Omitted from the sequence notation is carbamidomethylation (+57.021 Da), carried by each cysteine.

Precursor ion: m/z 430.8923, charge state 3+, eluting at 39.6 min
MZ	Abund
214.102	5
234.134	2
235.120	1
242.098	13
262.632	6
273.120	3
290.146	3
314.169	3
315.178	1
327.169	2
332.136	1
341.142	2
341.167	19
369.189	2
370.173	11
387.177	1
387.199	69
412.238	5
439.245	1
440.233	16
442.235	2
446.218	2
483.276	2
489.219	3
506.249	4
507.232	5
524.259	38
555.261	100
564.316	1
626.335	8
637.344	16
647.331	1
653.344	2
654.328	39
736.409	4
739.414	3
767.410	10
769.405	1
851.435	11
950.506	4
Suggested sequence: unassigned
Precursor neutral mass: 1289.655 Da

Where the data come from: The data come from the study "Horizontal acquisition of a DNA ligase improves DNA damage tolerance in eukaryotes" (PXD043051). The material is from Adineta vaga. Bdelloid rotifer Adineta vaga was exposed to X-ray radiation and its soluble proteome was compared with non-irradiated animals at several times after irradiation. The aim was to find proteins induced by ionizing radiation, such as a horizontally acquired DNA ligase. Conditions of this sample: material: whole animal soluble protein extract. Proteins were digested with trypsin. Data were collected on timsTOF Pro.